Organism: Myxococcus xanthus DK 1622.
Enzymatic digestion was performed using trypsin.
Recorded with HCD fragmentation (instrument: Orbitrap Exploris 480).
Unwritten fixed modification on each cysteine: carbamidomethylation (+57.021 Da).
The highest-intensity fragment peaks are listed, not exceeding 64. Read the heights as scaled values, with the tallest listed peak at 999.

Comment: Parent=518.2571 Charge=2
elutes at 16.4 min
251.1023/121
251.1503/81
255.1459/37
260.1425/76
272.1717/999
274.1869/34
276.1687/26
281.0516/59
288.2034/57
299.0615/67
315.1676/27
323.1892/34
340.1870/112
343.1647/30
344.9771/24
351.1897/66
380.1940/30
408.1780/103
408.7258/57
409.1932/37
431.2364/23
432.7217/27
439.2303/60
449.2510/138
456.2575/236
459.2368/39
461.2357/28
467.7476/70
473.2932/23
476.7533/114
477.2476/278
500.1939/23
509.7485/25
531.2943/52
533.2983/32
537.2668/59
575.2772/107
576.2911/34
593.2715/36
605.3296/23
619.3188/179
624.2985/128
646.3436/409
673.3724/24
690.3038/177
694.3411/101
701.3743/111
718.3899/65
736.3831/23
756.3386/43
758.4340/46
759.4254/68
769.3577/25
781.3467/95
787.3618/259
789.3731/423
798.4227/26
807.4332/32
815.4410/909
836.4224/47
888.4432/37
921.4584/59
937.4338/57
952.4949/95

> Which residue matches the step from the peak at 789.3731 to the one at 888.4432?
The gap comes to 99.0701. The residue that fits is valine (V), residue mass 99.0684.

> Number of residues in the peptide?
A total of 9 residues.

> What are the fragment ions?
y2 (272.1717), y5 (575.2772), y6 (690.3038), y7 (789.3731), y8 (888.4432), b4 (461.2357), y2-NH3 (255.1459), p-NH3++ (509.7485)

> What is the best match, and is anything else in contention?
FVVDTSDPR (very strong)
Further peaks fit a co-eluting peptide: MKPEIHPVYPPSR, charge 3, m/z 517.61; its peaks: b2 (260.1425), y4 (456.2575), y5 (619.3188), y6 (718.3899), b6 (736.3831), y7 (815.4410), y8 (952.4949)